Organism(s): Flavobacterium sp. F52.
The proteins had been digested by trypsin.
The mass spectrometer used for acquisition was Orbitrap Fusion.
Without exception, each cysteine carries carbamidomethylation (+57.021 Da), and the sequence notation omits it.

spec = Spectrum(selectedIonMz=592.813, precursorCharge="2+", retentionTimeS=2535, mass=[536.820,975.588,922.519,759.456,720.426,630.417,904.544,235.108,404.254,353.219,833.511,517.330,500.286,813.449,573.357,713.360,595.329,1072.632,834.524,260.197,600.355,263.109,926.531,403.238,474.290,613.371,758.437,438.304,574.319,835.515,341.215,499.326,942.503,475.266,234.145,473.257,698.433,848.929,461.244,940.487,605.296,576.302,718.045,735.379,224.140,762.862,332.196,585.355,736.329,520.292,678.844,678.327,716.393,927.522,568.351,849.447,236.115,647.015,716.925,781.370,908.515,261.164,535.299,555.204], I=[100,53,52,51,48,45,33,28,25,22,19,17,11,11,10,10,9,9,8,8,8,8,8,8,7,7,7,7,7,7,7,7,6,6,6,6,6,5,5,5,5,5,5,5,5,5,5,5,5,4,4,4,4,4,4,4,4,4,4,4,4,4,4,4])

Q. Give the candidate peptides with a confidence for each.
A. DFYEILGISK (confidence 99%)

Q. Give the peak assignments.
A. y2 = 234.145 | a2 = 235.108 | y4 = 404.254 | y5-H2O = 499.326 | y5 = 517.330 | y9(2+) = 535.299 | b4 = 555.204 | y6 = 630.417 | y7 = 759.456 | b6 = 781.370 | y8 = 922.519
Probably co-isolated: LPAALFVVDIK (2+, m/z 593.36): y2 = 260.197 | y4 = 474.290 | y5 = 573.357 | b6 = 613.371 | y6 = 720.426 | y7 = 833.511 | y8 = 904.544 | b9 = 926.531 | y9 = 975.588 | y10 = 1072.632